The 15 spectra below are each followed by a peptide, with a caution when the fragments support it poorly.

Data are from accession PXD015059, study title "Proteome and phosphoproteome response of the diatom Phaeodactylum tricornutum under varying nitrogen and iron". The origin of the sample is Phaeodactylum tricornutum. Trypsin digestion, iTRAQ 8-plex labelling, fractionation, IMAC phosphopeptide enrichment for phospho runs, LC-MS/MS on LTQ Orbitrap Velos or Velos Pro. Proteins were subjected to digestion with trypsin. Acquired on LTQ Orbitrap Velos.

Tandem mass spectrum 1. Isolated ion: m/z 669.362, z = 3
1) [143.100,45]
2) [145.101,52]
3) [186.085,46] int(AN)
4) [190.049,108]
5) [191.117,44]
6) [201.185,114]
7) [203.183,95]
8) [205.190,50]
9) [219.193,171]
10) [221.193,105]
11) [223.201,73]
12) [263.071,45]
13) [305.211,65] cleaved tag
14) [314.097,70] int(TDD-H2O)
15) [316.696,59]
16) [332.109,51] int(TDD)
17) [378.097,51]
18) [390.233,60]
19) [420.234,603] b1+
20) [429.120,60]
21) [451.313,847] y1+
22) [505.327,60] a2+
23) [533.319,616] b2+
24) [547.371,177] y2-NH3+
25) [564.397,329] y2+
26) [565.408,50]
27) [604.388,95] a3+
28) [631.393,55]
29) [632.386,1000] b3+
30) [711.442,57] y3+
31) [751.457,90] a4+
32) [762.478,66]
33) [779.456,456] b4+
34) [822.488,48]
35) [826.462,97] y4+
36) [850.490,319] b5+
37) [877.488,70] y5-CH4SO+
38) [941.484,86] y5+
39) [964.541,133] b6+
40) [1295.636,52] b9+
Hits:
  [+304.2054]-DIVFANTDDM[+15.9949]IK[+304.2054]: 0.99
Modifications: an iTRAQ 8-plex tag on the N-terminus, oxidation on M10 and an iTRAQ 8-plex tag on K12
Share of listed intensity explained: 80%
Taxon: Phaeodactylum tricornutum
Measured neutral mass: 2005.064 Da

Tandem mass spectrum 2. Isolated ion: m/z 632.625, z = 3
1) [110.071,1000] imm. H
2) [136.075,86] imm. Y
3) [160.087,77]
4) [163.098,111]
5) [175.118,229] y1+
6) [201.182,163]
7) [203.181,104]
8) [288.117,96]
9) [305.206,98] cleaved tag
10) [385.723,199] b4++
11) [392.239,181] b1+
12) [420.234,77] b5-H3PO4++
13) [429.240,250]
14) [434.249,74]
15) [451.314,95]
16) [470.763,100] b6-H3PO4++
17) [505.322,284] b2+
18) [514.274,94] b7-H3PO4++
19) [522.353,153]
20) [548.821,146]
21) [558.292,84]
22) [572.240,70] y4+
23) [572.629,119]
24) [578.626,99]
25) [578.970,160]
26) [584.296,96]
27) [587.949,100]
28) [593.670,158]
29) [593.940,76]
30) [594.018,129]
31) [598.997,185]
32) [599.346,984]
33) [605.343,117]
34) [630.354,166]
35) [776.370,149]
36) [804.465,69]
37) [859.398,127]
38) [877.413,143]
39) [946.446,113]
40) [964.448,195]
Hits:
  [+304.2054]-SLQHS[+79.9663]TSAQSM[+15.9949]YR: 0.70
  [+304.2054]-SLQHSTS[+79.9663]AQSM[+15.9949]YR: 0.15
  [+304.2054]-SLQHST[+79.9663]SAQSM[+15.9949]YR: 0.15
The peaks do not settle the modification site.
Taxon: Phaeodactylum tricornutum
Measured neutral mass: 1894.853 Da

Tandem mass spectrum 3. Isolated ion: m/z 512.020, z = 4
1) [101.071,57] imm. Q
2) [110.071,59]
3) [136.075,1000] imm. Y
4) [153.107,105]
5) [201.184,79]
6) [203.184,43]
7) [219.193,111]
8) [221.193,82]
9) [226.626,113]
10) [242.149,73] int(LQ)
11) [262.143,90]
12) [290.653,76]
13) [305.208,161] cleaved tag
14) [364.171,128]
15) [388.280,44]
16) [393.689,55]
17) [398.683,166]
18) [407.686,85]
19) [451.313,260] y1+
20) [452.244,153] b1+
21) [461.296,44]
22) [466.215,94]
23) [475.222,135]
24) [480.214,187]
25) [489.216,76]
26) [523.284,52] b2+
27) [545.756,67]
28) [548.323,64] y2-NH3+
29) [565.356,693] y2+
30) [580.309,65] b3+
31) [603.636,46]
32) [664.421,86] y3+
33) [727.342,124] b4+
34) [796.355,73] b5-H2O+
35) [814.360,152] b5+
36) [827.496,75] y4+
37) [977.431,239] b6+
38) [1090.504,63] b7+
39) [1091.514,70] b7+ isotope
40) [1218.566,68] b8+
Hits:
  [+304.2054]-M[+15.9949]AGM[+15.9949]SYLQYVNK[+304.2054]: 0.99
Modifications: an iTRAQ 8-plex tag on the N-terminus, oxidation on M1, oxidation on M4 and an iTRAQ 8-plex tag on K12
Share of listed intensity explained: 65%
Taxon: Phaeodactylum tricornutum
Measured neutral mass: 2044.051 Da

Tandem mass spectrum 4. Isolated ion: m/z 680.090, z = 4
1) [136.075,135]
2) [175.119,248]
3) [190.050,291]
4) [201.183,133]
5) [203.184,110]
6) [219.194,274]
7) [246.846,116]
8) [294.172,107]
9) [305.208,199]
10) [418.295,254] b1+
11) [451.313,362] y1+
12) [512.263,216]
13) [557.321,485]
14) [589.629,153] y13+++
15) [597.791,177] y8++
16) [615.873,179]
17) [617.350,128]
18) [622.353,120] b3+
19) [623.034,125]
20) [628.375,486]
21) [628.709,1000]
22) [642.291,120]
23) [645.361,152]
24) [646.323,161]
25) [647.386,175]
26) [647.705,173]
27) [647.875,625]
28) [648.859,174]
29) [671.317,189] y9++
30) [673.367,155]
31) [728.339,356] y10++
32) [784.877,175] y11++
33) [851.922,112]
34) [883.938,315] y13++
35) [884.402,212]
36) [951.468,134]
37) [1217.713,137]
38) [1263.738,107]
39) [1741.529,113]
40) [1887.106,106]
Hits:
  [+304.2054]-LGM[+15.9949]GQGSPTINFSADM[+15.9949]DHAK[+304.2054]: 0.90
Modifications: an iTRAQ 8-plex tag on the N-terminus, oxidation on M3, oxidation on M16 and an iTRAQ 8-plex tag on K20
Share of listed intensity explained: 23%
Taxon: Phaeodactylum tricornutum
Measured neutral mass: 2716.331 Da

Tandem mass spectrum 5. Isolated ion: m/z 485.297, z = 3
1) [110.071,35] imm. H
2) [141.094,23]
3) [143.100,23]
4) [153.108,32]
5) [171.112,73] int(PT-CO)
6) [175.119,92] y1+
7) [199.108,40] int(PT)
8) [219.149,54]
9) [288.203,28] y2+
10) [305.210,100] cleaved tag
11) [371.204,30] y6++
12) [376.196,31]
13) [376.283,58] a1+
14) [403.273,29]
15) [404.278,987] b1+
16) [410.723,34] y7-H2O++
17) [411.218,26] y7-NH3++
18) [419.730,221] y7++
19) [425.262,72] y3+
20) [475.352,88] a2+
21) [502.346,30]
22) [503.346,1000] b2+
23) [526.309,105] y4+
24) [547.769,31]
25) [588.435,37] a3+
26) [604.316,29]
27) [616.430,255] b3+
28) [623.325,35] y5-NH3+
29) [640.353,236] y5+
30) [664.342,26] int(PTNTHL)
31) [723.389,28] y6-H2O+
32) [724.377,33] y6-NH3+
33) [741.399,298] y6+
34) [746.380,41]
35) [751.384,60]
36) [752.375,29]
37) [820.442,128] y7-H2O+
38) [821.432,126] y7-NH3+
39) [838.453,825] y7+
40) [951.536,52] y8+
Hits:
  [+304.2054]-VVLPTNTHLR: 0.99
Modifications: an iTRAQ 8-plex tag on the N-terminus
Share of listed intensity explained: 92%
Taxon: Phaeodactylum tricornutum
Measured neutral mass: 1452.869 Da

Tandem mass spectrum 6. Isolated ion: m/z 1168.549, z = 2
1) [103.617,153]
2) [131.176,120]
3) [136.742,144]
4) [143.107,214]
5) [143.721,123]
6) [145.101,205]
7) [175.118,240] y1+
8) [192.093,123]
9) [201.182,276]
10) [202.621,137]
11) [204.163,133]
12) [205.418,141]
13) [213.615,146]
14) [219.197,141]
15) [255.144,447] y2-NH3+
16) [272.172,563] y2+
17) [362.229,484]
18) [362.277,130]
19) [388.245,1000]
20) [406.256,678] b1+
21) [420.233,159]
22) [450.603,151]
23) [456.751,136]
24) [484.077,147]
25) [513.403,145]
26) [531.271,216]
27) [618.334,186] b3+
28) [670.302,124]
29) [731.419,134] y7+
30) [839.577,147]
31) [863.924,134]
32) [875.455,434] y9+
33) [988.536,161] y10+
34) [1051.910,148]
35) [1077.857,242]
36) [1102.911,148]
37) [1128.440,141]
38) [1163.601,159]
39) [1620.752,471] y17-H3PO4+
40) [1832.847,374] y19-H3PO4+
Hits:
  [+304.2054]-TPDS[+79.9663]SNSTSSLGSTVASTPR: 0.25
  [+304.2054]-TPDSS[+79.9663]NSTSSLGSTVASTPR: 0.25
  [+304.2054]-TPDSSNS[+79.9663]TSSLGSTVASTPR: 0.15
  [+304.2054]-TPDSSNSTSS[+79.9663]LGSTVASTPR: 0.10
  anything else: 0.25
The peaks do not settle the modification site.
Measured neutral mass: 2335.083 Da

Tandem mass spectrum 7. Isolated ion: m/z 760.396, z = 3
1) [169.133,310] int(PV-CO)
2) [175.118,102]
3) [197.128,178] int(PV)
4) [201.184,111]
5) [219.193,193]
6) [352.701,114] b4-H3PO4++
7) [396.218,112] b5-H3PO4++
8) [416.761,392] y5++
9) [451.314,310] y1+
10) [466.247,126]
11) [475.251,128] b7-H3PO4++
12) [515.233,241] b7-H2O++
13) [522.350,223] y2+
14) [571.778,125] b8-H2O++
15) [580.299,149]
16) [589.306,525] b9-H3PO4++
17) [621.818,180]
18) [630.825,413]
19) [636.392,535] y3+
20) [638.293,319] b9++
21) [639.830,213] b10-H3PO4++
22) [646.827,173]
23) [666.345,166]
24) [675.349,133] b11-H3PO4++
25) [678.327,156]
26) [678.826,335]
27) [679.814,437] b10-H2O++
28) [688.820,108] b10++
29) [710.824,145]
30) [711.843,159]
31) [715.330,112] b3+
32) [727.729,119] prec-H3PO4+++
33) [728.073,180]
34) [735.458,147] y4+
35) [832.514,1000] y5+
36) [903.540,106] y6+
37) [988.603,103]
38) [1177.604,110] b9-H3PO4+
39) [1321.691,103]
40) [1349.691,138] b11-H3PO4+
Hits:
  [+304.2054]-RSS[+79.9663]SSASLDTAPVNAK[+304.2054]: 0.35
  [+304.2054]-RS[+79.9663]SSSASLDTAPVNAK[+304.2054]: 0.30
  [+304.2054]-RSSS[+79.9663]SASLDTAPVNAK[+304.2054]: 0.25
The peaks do not settle the modification site.
Taxon: Phaeodactylum tricornutum
Measured neutral mass: 2278.166 Da

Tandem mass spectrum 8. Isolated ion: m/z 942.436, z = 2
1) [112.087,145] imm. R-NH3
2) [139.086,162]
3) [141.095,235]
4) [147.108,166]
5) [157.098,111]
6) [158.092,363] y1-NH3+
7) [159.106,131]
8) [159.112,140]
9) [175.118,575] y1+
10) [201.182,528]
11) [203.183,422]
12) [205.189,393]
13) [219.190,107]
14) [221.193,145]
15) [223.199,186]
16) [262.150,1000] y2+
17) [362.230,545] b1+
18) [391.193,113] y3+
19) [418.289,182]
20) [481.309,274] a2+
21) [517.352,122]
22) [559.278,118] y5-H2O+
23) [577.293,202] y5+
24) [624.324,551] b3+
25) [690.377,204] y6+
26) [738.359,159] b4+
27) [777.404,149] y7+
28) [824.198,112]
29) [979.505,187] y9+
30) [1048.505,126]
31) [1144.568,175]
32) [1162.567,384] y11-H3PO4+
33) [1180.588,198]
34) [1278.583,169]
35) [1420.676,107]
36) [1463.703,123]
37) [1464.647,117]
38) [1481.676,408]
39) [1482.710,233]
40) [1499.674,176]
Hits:
  [+304.2054]-GFDNS[+79.9663]TTSLSVESR: 0.95
Modifications: an iTRAQ 8-plex tag on the N-terminus and phosphorylation on S5
Share of listed intensity explained: 50%
Taxon: Phaeodactylum tricornutum
Measured neutral mass: 1882.857 Da

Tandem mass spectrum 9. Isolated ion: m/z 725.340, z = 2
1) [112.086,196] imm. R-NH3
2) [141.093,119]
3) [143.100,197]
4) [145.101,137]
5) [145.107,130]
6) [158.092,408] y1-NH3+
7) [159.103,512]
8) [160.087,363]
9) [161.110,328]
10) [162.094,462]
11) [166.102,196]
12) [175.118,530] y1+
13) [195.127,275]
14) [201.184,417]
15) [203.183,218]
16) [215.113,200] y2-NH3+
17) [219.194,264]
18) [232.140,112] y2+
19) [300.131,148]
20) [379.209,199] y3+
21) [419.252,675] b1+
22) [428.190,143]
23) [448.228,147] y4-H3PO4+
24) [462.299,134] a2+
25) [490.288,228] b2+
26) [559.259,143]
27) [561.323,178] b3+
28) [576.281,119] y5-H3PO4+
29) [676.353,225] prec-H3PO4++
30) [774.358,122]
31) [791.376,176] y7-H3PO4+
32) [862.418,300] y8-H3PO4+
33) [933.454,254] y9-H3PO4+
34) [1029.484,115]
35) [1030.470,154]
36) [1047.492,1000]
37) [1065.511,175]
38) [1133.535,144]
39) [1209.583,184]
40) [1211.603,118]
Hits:
  [+304.2054]-NAASQQS[+79.9663]FGR: 0.95
Modifications: an iTRAQ 8-plex tag on the N-terminus and phosphorylation on S7
Share of listed intensity explained: 40%
Taxon: Phaeodactylum tricornutum
Measured neutral mass: 1448.665 Da

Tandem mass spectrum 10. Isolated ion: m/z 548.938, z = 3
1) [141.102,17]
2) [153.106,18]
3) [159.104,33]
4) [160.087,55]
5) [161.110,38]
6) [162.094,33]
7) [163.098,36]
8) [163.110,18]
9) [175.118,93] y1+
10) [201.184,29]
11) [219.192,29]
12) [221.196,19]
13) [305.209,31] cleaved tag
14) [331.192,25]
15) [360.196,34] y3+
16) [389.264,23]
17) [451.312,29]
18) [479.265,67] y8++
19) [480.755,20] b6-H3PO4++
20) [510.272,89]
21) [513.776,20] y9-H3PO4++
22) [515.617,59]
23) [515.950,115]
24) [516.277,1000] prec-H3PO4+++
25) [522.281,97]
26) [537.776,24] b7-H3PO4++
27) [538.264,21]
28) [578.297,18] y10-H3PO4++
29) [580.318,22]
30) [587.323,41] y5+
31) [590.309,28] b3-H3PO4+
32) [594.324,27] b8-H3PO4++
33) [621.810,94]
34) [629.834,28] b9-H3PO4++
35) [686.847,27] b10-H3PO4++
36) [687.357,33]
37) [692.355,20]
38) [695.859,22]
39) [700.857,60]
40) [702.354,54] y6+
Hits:
  [+304.2054]-SES[+79.9663]VRDNLANR: 0.85
  [+304.2054]-S[+79.9663]ESVRDNLANR: 0.15
The peaks do not settle the modification site.
Modifications: an iTRAQ 8-plex tag on the N-terminus and phosphorylation on S3
Share of listed intensity explained: 59%
Taxon: Phaeodactylum tricornutum
Measured neutral mass: 1643.792 Da

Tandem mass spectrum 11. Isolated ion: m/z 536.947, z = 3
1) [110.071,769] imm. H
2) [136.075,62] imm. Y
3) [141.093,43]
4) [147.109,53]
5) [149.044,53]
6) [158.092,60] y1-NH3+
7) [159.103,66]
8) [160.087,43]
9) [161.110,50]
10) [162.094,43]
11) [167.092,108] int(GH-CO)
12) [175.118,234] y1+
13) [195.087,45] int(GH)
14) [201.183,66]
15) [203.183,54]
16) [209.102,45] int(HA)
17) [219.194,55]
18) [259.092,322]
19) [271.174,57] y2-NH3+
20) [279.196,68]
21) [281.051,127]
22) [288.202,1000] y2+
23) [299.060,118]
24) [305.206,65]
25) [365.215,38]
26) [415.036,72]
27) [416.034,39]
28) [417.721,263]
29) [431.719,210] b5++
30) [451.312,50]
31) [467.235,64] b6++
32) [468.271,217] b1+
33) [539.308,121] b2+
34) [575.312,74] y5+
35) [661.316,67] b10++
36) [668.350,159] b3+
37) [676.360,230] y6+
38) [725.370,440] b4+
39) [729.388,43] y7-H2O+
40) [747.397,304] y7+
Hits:
  [+304.2054]-YAEGHATTADIR: 0.99
Modifications: an iTRAQ 8-plex tag on the N-terminus
Share of listed intensity explained: 72%
Taxon: Phaeodactylum tricornutum
Measured neutral mass: 1607.819 Da

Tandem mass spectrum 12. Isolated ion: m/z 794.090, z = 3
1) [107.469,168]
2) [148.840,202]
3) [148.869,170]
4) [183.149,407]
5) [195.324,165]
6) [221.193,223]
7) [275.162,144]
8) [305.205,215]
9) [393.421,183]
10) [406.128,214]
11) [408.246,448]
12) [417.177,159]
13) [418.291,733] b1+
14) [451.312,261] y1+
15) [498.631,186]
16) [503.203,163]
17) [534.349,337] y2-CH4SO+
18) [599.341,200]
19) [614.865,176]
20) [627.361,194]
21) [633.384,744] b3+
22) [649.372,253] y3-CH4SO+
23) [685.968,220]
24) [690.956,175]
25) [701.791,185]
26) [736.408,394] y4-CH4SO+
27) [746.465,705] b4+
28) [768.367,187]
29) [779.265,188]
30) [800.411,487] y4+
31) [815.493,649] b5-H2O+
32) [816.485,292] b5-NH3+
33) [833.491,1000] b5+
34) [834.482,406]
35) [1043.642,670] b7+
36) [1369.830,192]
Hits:
  [+304.2054]-LSQLSPLLGS[+79.9663]SLSDM[+15.9949]K[+304.2054]: 0.50
  [+304.2054]-LSQLSPLLGSS[+79.9663]LSDM[+15.9949]K[+304.2054]: 0.35
  anything else: 0.15
The peaks do not settle the modification site.
Taxon: Phaeodactylum tricornutum
Measured neutral mass: 2379.248 Da

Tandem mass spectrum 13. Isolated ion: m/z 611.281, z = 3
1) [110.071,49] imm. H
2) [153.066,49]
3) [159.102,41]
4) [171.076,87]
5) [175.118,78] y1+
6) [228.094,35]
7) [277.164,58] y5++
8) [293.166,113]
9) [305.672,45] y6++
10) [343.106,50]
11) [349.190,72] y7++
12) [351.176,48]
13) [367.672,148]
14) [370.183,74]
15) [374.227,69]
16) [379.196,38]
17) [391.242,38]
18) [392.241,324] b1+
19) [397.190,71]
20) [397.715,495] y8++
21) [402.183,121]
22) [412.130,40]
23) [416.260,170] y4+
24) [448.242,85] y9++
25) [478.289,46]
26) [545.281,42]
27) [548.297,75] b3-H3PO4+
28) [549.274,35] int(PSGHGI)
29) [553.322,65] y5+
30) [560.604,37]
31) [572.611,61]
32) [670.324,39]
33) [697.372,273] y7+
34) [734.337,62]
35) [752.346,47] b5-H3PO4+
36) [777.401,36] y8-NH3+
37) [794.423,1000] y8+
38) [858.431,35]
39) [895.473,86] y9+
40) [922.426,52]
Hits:
  [+304.2054]-SSS[+79.9663]M[+15.9949]GSTPSGHGIAR: 0.60
  [+304.2054]-SS[+79.9663]SM[+15.9949]GSTPSGHGIAR: 0.30
  [+304.2054]-S[+79.9663]SSM[+15.9949]GSTPSGHGIAR: 0.05
The peaks do not settle the modification site.
Taxon: Phaeodactylum tricornutum
Measured neutral mass: 1830.821 Da

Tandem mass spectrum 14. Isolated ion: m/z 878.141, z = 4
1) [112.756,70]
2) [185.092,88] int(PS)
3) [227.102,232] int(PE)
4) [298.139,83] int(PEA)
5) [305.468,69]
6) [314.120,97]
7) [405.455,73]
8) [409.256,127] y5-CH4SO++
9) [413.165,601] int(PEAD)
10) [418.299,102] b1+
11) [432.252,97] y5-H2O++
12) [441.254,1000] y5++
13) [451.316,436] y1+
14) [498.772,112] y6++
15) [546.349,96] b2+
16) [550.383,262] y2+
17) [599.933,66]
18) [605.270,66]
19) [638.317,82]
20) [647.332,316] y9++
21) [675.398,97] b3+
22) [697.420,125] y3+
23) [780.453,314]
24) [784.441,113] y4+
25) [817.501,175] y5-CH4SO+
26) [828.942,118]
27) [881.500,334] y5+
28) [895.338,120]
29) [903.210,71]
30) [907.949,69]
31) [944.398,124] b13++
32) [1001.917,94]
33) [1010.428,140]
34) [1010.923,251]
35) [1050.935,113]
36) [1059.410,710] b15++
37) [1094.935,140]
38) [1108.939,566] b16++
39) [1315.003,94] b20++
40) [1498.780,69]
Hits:
  [+304.2054]-IQEY[+79.9663]DDEDGHSDVDDVPEADPSM[+15.9949]VK[+304.2054]: 0.90
  [+304.2054]-IQEYDDEDGHS[+79.9663]DVDDVPEADPSM[+15.9949]VK[+304.2054]: 0.05
The peaks do not settle the modification site.
Modifications: an iTRAQ 8-plex tag on the N-terminus, phosphorylation on Y4, oxidation on M23 and an iTRAQ 8-plex tag on K25
Share of listed intensity explained: 74%
Taxon: Phaeodactylum tricornutum
Measured neutral mass: 3508.535 Da

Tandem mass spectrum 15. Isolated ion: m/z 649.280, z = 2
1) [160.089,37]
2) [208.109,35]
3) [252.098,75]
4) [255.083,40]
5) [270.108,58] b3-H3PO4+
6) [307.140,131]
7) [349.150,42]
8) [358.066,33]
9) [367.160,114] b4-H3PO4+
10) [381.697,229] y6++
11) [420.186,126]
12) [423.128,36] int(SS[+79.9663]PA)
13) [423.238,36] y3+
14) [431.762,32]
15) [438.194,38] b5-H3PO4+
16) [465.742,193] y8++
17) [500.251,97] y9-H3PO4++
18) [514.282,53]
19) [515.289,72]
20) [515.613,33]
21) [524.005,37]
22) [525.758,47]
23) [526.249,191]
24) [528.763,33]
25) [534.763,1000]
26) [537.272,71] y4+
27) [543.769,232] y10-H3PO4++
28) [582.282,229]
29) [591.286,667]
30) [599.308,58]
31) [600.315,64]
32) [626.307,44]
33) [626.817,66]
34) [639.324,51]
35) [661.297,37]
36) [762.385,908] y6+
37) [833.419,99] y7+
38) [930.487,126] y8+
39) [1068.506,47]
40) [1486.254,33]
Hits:
  [+42.0106]-ASS[+79.9663]PAPQNTFR: 0.98
Modifications: acetylation on the N-terminus and phosphorylation on S3
Share of listed intensity explained: 40%
Taxon: Phaeodactylum tricornutum
Measured neutral mass: 1296.545 Da